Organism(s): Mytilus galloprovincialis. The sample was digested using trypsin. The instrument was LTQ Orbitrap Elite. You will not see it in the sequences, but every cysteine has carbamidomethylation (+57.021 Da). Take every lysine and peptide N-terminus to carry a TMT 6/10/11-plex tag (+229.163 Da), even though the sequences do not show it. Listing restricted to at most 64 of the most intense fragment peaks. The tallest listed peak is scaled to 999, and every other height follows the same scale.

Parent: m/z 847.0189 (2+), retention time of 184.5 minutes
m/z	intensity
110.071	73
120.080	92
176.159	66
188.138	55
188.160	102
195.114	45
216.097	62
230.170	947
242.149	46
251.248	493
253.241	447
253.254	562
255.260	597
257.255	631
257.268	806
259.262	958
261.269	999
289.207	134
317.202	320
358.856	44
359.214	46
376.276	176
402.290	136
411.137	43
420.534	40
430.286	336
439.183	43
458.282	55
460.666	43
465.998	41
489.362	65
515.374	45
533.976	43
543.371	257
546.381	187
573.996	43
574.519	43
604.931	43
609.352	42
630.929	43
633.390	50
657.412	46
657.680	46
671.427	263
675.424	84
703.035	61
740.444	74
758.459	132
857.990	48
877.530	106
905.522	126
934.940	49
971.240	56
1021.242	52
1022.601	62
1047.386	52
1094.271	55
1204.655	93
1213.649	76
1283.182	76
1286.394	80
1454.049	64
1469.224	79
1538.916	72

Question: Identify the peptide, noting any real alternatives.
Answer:
  SLLQSFIEGIK - 0.99

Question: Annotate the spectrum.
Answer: 120.080 [imm(F)]; 230.170 [tag ion]; 289.207 [a1]; 317.202 [b1]; 376.276 [y1]; 402.290 [a2]; 430.286 [b2]; 489.362 [y2]; 515.374 [a3]; 543.371 [b3]; 546.381 [y3]; 657.412 [y4-H2O]; 671.427 [b4]; 675.424 [y4]; 740.444 [b5-H2O]; 758.459 [b5]; 877.530 [a6]; 905.522 [b6]; 1022.601 [y7]

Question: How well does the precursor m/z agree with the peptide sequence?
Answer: With a calculated m/z of 847.0187, the error comes to +0.3 ppm.

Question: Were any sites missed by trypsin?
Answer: Zero missed sites.